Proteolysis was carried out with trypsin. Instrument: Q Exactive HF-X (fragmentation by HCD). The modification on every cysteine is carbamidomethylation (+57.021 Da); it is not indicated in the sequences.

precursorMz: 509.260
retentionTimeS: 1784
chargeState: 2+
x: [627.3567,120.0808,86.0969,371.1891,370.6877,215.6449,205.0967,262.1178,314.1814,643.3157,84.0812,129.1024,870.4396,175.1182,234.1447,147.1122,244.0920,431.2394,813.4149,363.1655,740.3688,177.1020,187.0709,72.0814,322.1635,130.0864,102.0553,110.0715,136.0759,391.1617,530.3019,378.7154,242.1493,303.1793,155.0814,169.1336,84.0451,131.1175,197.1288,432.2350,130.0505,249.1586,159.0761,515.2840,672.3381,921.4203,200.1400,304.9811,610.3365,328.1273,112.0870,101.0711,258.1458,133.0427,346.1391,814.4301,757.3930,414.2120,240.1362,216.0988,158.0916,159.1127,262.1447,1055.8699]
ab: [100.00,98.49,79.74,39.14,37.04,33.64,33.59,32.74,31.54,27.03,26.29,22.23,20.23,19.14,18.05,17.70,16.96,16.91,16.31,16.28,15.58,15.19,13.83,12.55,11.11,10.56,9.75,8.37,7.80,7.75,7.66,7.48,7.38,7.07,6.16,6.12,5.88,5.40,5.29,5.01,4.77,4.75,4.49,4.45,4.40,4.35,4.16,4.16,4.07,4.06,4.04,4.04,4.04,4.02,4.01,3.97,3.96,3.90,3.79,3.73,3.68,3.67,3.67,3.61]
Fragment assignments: y1 175.1182, y2 303.1793, y3 431.2394, y4 530.3019, y5 627.3567, y5^2+ 314.1814, y7 813.4149, y8 870.4396, b2 205.0967, b3 262.1178, b4 391.1617, y1-17 158.0916, y3-17 414.2120, y5-17 610.3365, a2 177.1020, a4 363.1655, internal GE-28 159.0761, internal PV-28 169.1336, internal GE 187.0709, internal PV 197.1288, internal GGE 244.0920, imm(V) 72.0814, imm(E-18) 84.0451, imm(Q) 101.0711, imm(E) 102.0553, imm(R-17) 112.0870, imm(F) 120.0808
Proposed sequence: FGGEPVQQR, 0.99
Modified residues: none
Matched intensity: 53%
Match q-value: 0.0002
Measured neutral mass: 1016.505 Da